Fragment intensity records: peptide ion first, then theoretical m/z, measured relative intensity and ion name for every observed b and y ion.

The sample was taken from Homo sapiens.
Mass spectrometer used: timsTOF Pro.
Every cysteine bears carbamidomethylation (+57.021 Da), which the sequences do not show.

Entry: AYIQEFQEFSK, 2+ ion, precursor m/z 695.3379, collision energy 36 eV
348.192=100 <b3>
510.256=63 <y4>
605.293=87 <b5>
638.314=61 <y5>
785.383=64 <y6>
914.425=99 <y7>
1042.484=60 <y8>
1155.568=41 <y9>

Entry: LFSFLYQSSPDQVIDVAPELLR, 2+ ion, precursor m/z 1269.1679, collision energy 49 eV
288.203=70 <y2>
348.192=89 <b3>
608.344=61 <b5>
627.382=79 <y5>
698.420=62 <y6>
771.408=30 <b6>
797.488=100 <y7>
912.515=50 <y8>
1025.599=50 <y9>
1285.610=98 <b11>

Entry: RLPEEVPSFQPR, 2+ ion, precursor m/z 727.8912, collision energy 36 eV
496.288=78 <b4>
625.330=62 <b5>
634.331=78 <y5>
724.399=91 <b6>
830.452=100 <y7>
908.484=60 <b8>
959.495=46 <y8>
1185.590=62 <y10>

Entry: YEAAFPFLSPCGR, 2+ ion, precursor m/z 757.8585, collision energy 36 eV
364.150=84 <b3>
435.187=57 <b4>
489.224=64 <y4>
576.256=70 <y5>
582.256=43 <b5>
689.340=46 <y6>
933.461=100 <y8>
1080.530=27 <y9>
1151.567=40 <y10>
1222.604=52 <y11>
1351.646=14 <y12>

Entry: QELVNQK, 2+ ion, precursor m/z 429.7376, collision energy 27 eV
389.214=85 <y3>
488.283=53 <y4>
584.304=85 <b5>
601.367=70 <y5>
712.362=77 <b6>
730.409=100 <y6>

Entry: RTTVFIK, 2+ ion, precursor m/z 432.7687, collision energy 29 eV
258.156=8 <b2>
260.197=43 <y2>
359.204=32 <b3>
407.265=38 <y3>
458.272=96 <b4>
605.341=100 <b5>
708.429=29 <y6>
718.425=29 <b6>